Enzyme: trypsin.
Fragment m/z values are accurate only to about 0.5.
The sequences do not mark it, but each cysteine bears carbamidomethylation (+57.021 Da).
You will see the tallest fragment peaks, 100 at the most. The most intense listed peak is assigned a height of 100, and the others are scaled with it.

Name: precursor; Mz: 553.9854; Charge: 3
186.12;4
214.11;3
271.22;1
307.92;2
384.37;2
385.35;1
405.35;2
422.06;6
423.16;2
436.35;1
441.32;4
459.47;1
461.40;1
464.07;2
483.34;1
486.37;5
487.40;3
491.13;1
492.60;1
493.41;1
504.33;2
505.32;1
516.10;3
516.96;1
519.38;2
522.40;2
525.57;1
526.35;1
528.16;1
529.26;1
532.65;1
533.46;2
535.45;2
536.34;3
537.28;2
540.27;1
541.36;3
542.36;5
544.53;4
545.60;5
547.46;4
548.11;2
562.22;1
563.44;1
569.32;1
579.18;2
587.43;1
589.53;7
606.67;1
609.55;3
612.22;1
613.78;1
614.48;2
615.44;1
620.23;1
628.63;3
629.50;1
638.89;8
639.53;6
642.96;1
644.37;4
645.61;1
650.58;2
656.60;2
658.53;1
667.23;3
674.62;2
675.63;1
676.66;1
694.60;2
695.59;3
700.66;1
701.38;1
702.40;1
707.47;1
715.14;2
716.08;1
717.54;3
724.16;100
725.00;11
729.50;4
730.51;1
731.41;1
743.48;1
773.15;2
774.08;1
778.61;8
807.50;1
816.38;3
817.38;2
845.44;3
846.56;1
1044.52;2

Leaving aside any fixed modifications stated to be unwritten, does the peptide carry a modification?
Negative.

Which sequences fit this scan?
NVGLVFLKGDLVETR, very high, 99%

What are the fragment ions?
504.33 y4 | 589.53 y10++ | 638.89 y11++ | 695.59 y12++ | 724.16 y13++ | 214.11 b2 | 628.63 b12++ | 186.12 a2 | 505.32 y4 iso1

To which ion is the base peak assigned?
You are looking at y13++ at m/z 724.16, which corresponds to the last 13 residues (GLVFLKGDLVETR), charge 2+.

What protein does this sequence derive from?
60S acidic ribosomal protein P0 (CGI_10010682, K1QWX2), residues 85 to 99.

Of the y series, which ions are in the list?
y4, y10, y11, y12 and y13.